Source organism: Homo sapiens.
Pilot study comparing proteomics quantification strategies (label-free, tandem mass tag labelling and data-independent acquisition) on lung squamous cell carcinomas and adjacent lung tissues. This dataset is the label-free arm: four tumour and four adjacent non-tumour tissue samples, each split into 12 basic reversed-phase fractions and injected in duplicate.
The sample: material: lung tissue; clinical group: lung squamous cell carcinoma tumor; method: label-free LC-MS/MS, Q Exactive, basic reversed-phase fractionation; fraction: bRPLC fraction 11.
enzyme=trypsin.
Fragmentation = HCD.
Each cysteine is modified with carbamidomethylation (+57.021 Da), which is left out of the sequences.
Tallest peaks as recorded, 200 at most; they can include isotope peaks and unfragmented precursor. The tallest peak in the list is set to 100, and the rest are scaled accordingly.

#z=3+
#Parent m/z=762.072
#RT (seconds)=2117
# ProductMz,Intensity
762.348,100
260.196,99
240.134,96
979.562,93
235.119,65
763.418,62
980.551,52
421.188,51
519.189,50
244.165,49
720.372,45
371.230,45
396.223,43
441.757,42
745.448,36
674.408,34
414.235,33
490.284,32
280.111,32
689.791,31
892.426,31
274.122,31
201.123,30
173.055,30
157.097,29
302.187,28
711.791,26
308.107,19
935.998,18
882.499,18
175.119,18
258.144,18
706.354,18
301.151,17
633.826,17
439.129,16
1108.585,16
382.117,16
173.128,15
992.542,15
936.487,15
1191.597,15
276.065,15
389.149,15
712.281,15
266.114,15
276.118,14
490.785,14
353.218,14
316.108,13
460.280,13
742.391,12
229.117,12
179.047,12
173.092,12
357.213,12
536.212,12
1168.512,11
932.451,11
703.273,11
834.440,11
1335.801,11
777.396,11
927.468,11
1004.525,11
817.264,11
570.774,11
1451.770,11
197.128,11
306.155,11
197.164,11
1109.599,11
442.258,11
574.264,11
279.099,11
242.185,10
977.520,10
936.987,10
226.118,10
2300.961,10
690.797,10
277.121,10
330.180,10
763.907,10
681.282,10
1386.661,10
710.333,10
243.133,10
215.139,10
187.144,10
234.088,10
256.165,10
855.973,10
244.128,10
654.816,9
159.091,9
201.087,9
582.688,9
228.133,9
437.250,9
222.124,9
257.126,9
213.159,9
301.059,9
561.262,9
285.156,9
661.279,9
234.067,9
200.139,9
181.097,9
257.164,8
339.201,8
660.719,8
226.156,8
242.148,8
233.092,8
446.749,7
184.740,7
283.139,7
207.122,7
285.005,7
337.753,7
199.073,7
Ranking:
1. (carb)-EKLCFLDKVEPHATIAEIK: confident
PTMs: carbamylation on the N-terminus | Matched intensity: 31% | Cleavages seen: 11 of 18 | From protein: Very-long-chain enoyl-CoA reductase (TECR, Q9NZ01) | Protein positions: 15-33 | Observed mass: 2283.194 Da | Residues whose order the peaks leave open: F5-V9, T14-I15, A16-E17, I18-K19
Peak labels: 260.196: y2; 979.562: y9; 421.188: internal LCF; 371.230: y3-18; 396.223: b3-18; 441.757: y8^2; 745.448: y7; 674.408: y6; 414.235: b3; 490.284: y9^2; 173.055: b1; 935.998: y16^2; 882.499: y8; 301.151: b2; 1108.585: y10; 992.542: y17^2; 490.785: y9^2 M+1; 460.280: y4; 357.213: internal LDK; 927.468: y16-17^2; 306.155: internal PHA; 442.258: y8^2 M+1; 574.264: b4; 242.185: y2-18; 855.973: y15^2; 283.139: b2-18